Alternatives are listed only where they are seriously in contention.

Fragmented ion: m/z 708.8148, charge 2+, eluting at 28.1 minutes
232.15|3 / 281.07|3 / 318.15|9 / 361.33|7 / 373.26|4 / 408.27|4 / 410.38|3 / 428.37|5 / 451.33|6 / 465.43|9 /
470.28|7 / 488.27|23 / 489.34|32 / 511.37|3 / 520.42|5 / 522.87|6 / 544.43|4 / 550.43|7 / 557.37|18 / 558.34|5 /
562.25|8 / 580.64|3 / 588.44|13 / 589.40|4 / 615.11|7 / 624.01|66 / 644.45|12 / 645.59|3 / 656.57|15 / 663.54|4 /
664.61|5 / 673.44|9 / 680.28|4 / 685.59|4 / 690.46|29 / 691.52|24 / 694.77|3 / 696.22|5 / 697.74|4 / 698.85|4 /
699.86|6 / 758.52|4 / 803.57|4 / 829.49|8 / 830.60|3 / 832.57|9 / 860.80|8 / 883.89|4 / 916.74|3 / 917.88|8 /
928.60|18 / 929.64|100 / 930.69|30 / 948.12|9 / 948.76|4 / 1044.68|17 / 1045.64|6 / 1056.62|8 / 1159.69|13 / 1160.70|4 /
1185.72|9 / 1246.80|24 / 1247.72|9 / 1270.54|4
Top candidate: AVSDDPEDVQEGR
Estimated confidence: 99%
Other contenders: n/a
Theoretical neutral mass: 1415.6165 Da; Explained intensity: 63%; Bond coverage: 10 of 12; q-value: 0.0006; Termini: one end was not made by the enzyme
Fragment annotation: {"361.33": "y3", "489.34": "y4", "588.44": "y5", "832.57": "y7", "929.64": "y8", "465.43": "y8++", "1044.68": "y9", "522.87": "y9++", "1159.69": "y10", "1246.80": "y11", "624.01": "y11++", "673.44": "y12++", "373.26": "b4", "488.27": "b5", "829.49": "b8", "928.60": "b9", "1056.62": "b10", "1185.72": "b11", "685.59": "y6-H2O", "470.28": "b5-H2O", "589.40": "y5 iso1", "830.60": "b8 iso1", "930.69": "y8 iso1", "1045.64": "y9 iso1", "1160.70": "y10 iso1", "1247.72": "y11 iso1"}

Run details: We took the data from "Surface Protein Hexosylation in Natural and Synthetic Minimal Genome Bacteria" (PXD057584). The study covers Mycoplasmoides genitalium G37 and Mycoplasma mycoides subsp. capri str. GM12. Conditions of this sample: strain: JCVI-Syn3A; material: membrane-enriched cell fraction; genotype: synthetic minimal genome; medium: SP4 medium with 3 mg/mL maltose; time: stationary phase; extract: trypsin/Lys-C digest, C18 cleanup. Protein cleavage by trypsin. The instrument was LTQ Orbitrap Velos Pro. Fragments were measured at unit resolution, so match them within 0.5 m/z.